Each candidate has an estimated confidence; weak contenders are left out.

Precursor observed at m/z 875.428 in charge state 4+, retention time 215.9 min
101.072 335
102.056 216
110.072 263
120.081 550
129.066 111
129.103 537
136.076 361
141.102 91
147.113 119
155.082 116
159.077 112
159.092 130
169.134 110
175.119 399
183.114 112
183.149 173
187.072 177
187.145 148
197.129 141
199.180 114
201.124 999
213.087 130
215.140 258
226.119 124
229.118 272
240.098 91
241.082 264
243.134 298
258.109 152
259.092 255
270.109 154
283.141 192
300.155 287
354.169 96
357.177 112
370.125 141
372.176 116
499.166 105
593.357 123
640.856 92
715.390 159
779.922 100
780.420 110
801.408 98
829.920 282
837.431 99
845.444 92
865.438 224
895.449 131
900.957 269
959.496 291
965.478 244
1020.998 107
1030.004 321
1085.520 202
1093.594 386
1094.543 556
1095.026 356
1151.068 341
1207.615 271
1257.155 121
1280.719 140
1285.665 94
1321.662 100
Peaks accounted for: 175.119 = y1 +R, 593.357 = y9(2+), 715.390 = y11(2+) +ED, 801.408 = y13(2+) +GD, 829.920 = y14(2+) +G, 865.438 = y15(2+) +A, 900.957 = y16(2+) +A, 965.478 = y17(2+) +E, 1030.004 = y18(2+) +E, 1094.543 = y19(2+) +E, 1151.068 = y20(2+) +L, 1207.615 = y21(2+) +L, 1257.155 = y22(2+) +V, 1321.662 = y23(2+) +E, 229.118 = b2 +DI, 357.177 = b3 +Q, 1085.520 = b9, 1020.998 = y18-H2O(2+), 201.124 = a2, 354.169 = int. EEL-H2O, 372.176 = int. EEL, 101.072 = imm. Q, 102.056 = imm. E
What it could be: {"DIQEEELEVLLEEEAAGGDEDREKEILIER": "99%"}
Monoisotopic mass: 3497.6897 Da | Measured neutral mass: 3497.683 Da | Stretches of unproven order: D1-I2, E4-L7, G18-D19, E20-D21, R22-E29

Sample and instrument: The sample was prepared from Homo sapiens. Cytoplasmic protein fraction of PBMCs, tryptic digestion, shotgun LC-MS/MS on a Q Exactive. Experimental condition: material: peripheral blood mononuclear cells; treatment: inflammatory stimulation; extract: cytoplasmic protein fraction; method: Q Exactive, shotgun LC-MS/MS. Protease for the digest: trypsin. Note that fragmentation was by HCD.